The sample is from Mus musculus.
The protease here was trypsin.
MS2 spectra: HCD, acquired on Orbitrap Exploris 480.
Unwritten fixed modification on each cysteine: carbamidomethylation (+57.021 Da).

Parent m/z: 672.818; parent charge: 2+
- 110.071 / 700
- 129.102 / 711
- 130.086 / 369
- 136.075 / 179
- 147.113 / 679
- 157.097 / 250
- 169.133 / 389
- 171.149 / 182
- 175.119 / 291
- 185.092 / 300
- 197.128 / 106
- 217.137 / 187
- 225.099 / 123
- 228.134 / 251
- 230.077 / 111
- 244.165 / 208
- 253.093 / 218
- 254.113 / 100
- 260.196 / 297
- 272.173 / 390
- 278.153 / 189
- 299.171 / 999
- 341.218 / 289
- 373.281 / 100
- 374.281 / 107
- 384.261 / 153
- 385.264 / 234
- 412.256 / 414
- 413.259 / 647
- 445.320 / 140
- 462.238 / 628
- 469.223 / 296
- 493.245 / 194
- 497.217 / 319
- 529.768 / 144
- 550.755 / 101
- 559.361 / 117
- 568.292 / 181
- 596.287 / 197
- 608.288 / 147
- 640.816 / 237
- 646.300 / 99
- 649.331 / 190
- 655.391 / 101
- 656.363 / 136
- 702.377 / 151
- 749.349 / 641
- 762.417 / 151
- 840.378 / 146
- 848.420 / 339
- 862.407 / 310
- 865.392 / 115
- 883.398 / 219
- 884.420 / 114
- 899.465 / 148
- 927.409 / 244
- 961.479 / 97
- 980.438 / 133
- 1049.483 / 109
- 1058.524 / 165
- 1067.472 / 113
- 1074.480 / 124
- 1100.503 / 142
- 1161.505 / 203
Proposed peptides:
1. LMDHVGTEPSMK, probability 0.99
PTMs: none
Calculated mass: 1343.6214 Da
Explained intensity: 39%
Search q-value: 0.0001
Protein: Dolichyl-diphosphooligosaccharide--protein glycosyltransferase subunit 2 (Rpn2, Q9DBG6)
Location: 218-229
Residues the ladder does not order: L1-M2, G6-E8, P9-S10
Fragment ions:
147.113 → y1
278.153 → y2
462.238 → y4
749.349 → y7
848.420 → y8
493.245 → y9++
1100.503 → y10
550.755 → y10++
497.217 → b4
596.287 → b5
883.398 → b8
1067.472 → b10
129.102 → y1-H2O
130.086 → y1-NH3
865.392 → b8-H2O
217.137 → a2
469.223 → a4
568.292 → a5
110.071 → Imm-H